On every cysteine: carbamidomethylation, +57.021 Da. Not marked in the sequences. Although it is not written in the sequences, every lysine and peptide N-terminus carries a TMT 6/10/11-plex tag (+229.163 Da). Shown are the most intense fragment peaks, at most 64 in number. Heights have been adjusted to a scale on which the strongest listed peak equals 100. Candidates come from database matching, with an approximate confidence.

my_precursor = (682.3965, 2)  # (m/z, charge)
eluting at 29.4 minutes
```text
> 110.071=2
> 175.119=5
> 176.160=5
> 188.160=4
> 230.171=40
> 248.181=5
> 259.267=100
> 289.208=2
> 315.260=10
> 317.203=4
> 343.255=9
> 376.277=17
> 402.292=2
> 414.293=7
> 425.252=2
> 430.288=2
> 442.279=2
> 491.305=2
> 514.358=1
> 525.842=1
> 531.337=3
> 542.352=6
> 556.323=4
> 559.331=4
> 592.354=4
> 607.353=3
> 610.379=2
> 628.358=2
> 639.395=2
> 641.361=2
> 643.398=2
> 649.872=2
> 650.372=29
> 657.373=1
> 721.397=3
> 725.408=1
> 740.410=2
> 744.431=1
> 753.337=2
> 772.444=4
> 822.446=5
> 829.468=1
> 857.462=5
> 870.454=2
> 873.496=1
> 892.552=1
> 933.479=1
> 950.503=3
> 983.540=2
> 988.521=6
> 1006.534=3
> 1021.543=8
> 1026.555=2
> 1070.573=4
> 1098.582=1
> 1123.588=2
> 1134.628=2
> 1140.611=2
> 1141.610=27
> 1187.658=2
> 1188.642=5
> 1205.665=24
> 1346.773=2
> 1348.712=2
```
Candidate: IAQTETDK (prob. 99%)
Molecular formula: C53[13C]8H104N12[15N]2O20 | Theoretical neutral mass: 1362.7760 Da | Precursor error: +1.8 ppm | Intensity explained: 31% | Cleavages seen: 7 of 7 | Observed mass: 1362.778 Da | Residues whose order the peaks leave open: none
Peak assignments: 376.277 y1 | 491.305 y2 | 592.354 y3 | 721.397 y4 | 822.446 y5 | 950.503 y6 | 1021.543 y7 | 343.255 b1 | 414.293 b2 | 542.352 b3 | 643.398 b4 | 772.444 b5 | 873.496 b6 | 988.521 b7 | 933.479 y6-NH3 | 315.260 a1 | 514.358 a3 | 230.171 cleaved tag

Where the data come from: Sample: Bacillus subtilis PY79. Digestion protease: trypsin. Which instrument? Orbitrap Fusion.